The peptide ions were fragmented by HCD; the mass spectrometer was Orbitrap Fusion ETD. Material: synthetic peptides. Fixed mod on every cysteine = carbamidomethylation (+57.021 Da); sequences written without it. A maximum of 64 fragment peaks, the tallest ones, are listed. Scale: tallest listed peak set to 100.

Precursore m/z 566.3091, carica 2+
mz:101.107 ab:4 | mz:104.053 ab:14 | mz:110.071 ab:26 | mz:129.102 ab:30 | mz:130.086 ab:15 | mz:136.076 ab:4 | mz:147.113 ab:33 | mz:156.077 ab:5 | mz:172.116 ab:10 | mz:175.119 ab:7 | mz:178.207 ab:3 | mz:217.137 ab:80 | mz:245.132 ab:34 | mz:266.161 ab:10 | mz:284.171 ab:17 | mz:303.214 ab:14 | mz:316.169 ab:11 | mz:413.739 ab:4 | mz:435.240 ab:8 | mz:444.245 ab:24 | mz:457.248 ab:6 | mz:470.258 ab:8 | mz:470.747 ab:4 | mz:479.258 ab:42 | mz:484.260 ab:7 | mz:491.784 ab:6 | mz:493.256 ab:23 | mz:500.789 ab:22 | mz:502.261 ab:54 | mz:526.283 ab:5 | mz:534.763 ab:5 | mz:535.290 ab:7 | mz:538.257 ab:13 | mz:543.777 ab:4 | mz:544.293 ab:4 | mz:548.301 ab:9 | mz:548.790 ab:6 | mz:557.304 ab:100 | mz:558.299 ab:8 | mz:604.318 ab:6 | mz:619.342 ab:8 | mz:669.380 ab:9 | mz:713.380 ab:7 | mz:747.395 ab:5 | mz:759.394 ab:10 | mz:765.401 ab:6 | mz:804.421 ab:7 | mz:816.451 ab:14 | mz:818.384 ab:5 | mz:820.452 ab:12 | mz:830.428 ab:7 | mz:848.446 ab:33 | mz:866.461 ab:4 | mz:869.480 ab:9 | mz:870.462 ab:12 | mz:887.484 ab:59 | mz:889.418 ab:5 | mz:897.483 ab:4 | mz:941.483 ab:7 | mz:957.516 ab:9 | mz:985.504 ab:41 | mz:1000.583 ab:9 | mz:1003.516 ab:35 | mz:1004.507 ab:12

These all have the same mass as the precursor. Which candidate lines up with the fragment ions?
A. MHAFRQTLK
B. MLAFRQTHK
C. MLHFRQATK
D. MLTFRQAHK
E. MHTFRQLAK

Final answer: B, MLAFRQTHK. Matched b and y ions per candidate: 5 for A, 14 for B, 8 for C, 10 for D and 5 for E.

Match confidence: 99%
Peak annotations: y1 at 147.113, y2 at 284.171, y5 at 669.380, y6 at 816.451, y7 at 887.484, y7^2 at 444.245, y8^2 at 500.789, b2 at 245.132, b3 at 316.169, b5 at 619.342, b6 at 747.395, b7 at 848.446, b8 at 985.504, b8^2 at 493.256, y1-18 at 129.102, y1-17 at 130.086, y2-18 at 266.161, y7-18 at 869.480, y7-17 at 870.462, y7-18^2 at 435.240, y8-18^2 at 491.784, b7-18 at 830.428, a2 at 217.137, a7 at 820.452, a8 at 957.516, precursor-18^2 at 557.304, imm. K at 101.107, imm. M at 104.053, imm. H at 110.071